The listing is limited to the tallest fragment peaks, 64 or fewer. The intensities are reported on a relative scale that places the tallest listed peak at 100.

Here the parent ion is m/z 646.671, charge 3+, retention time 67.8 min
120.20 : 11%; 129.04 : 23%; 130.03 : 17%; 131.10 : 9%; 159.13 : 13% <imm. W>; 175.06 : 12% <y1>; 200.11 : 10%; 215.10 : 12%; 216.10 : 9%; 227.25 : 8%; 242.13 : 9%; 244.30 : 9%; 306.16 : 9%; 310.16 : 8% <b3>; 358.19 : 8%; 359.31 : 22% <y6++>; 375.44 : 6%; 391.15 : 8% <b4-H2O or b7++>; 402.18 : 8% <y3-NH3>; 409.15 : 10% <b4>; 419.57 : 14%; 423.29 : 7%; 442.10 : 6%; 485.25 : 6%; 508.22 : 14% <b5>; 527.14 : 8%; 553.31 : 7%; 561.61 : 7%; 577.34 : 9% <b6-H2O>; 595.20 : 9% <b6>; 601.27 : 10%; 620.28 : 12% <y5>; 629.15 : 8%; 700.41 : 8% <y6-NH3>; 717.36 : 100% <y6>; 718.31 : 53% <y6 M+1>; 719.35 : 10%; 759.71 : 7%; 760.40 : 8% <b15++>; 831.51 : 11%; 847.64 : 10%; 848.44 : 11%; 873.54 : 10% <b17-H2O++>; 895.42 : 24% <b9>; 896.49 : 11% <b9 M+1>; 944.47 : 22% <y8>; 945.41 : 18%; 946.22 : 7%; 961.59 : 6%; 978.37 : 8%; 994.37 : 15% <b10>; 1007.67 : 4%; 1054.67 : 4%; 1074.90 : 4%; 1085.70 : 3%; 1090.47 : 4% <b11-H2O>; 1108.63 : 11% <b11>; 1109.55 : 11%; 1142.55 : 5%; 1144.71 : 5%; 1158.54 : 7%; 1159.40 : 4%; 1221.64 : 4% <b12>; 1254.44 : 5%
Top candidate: HTAVVSWGGVNIPNSPFR - 0.99
Share of listed intensity explained: 53% | Precursor neutral mass: 1936.991 Da | Residues whose order the peaks leave open: H1-A3, W7-G9, N14-S15, P16-F17

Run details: The biological material was derived from Xenopus laevis. Sample details: material: egg extract; extract: biotinylated H3.3 N-terminal tail peptide pull-down, streptavidin beads. The protease used was trypsin. The peptide ions were fragmented by HCD; the mass spectrometer was Orbitrap Fusion. Fragment tolerance: 0.5 m/z.